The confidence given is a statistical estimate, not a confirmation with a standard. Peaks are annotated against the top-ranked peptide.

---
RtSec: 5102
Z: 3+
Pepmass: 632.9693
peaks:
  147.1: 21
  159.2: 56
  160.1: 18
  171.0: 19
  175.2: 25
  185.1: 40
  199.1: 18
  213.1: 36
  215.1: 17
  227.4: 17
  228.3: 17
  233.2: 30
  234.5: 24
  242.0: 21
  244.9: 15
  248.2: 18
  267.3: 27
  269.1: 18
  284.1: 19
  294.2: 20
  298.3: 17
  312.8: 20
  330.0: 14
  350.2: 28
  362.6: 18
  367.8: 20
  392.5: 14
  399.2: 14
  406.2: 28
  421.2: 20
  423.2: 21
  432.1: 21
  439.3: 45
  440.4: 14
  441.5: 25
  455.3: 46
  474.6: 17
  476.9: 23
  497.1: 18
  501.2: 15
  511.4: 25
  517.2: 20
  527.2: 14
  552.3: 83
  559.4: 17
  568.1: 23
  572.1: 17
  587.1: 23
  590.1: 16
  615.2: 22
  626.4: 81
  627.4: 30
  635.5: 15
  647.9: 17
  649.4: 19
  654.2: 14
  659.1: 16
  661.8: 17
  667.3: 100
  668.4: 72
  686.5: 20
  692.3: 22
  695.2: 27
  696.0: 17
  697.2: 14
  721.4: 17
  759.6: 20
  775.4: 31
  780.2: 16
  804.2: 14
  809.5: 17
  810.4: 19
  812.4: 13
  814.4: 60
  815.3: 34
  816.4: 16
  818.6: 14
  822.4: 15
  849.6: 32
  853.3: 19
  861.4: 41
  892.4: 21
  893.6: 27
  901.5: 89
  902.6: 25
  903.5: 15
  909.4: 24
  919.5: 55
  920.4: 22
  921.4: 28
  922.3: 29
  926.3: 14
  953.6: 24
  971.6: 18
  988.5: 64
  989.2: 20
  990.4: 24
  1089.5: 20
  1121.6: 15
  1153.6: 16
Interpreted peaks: y1 +R at 175.2; y3 +YT at 439.3; y4 +I at 552.3; y5 +D at 667.3; y6 +F at 814.4; y7 +S at 901.5; y8 +S at 988.5; b2 +VL at 213.1; b3 +H at 350.2; b5 +M(ox)E at 626.4; b7 +PW at 909.4; b7²⁺ at 455.3; y3-H2O at 421.2; a2 at 185.1; imm. W at 159.2; y3 M+1 at 440.4; b5 M+1 at 627.4; y6 M+1 at 815.3; y7 M+1 at 902.6
Possible identities:
  VLHM(ox)EPWSSFDIYTR (99%)
Error: -0.8 ppm
Share of listed intensity explained: 35%
Bond coverage: 10 of 14
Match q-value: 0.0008
Protein's organism: Homo sapiens
Order taken from the database: V1-L2, M4-E5, P6-W7, Y13-T14

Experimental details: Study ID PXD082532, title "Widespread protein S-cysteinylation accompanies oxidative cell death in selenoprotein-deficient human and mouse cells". Species listed for the study: Homo sapiens and Mus musculus. Experimental condition: extract: in-gel tryptic digest. The digest was prepared with trypsin. Instrument = Orbitrap Fusion Lumos; fragmentation = HCD. Fragment m/z values are accurate only to about 0.5.